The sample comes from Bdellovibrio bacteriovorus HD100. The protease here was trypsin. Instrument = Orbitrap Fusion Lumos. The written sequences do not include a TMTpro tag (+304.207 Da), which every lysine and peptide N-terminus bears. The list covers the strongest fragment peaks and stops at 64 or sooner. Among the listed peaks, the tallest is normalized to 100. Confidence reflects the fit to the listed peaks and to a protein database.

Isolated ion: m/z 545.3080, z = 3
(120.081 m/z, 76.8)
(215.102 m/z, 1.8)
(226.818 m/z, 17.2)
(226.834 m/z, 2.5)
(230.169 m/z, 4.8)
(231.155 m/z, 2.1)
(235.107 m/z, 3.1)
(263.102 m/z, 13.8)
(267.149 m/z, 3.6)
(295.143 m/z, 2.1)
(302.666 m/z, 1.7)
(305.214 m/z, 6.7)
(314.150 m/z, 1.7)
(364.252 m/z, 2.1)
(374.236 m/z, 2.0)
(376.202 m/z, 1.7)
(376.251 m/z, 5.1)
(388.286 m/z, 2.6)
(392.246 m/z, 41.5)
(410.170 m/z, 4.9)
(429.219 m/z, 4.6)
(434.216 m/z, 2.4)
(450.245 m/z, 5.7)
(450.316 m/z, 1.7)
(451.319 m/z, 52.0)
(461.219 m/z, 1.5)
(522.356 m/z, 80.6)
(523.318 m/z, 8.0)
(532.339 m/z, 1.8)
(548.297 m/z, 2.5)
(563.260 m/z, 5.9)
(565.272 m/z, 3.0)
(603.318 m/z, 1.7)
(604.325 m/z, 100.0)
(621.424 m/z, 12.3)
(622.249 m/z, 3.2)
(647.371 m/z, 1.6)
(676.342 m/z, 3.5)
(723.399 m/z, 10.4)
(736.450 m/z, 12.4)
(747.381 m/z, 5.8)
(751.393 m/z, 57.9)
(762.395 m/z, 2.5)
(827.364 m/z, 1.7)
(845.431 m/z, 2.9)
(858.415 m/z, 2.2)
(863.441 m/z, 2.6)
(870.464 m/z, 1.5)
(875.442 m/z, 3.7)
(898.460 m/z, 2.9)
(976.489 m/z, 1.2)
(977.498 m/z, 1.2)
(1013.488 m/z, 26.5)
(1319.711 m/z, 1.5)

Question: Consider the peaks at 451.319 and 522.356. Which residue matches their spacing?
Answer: The gap comes to 71.037. The residue that fits is alanine (A), residue mass 71.037.

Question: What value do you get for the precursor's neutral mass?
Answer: First m/z − 1.00728, then × 3: 1632.902 Da.

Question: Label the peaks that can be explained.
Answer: 451.32 is y(1) +K, 522.36 is y(2) +A, 621.42 is y(3) +V, 736.45 is y(4) +D, 392.25 is b(1) +S, 604.33 is b(3) +PD, 751.39 is b(4) +F, 898.46 is b(5) +F, 1013.49 is b(6) +D, 364.25 is a(1), 723.40 is a(4), 870.46 is a(5), 215.10 is DV internal, 235.11 is DF-CO internal, 263.10 is DF internal, 267.15 is FF-CO internal, 295.14 is FF internal, 410.17 is DFF internal, 622.25 is PDFFD internal, 120.08 is imm(F), 305.21 is tag ion

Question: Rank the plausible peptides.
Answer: SPDFFDVAK [99%]

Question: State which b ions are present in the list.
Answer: b1, b3, b4, b5 and b6.

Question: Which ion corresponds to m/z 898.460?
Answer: The peak at m/z 898.460 is assigned to b(5), which represents the first 5 residues (SPDFF), charge 1+.

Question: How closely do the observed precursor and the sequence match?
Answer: From the calculated m/z, 545.3076, an error of +0.8 ppm follows.

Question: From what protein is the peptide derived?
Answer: Putative exported protein (Bd3088, Q6MIR2), residues 89 to 97 (shared; other genes: 1).